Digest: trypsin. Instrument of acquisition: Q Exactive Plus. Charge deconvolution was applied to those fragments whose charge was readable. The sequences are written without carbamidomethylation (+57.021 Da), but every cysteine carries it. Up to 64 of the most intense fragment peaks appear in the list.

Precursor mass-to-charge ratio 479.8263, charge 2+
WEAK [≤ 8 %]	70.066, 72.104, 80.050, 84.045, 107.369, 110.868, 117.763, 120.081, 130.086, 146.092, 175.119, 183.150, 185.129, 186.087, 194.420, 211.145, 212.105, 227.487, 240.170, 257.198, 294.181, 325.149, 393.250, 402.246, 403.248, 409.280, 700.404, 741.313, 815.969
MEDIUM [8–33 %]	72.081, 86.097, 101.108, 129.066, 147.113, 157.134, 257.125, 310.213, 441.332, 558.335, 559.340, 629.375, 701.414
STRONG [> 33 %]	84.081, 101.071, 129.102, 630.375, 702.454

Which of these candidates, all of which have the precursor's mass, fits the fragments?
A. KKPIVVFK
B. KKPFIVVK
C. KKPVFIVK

Choice A (KKPIVVFK). Matches (b and y ions) = 5 for A, 3 for B and 3 for C.

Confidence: almost certain, 99%
Peak identities:
84.081	imm. K-NH3
129.102	y1-H2O
702.454	y6
86.097	imm. L/I
310.213	internal-PIV
147.113	y1
72.081	imm. V
101.108	a1
130.086	y1-NH3
294.181	y2
257.198	b2
393.250	y3
70.066	imm. P
240.170	b2-NH3
409.280	internal-PIVV
120.081	imm. F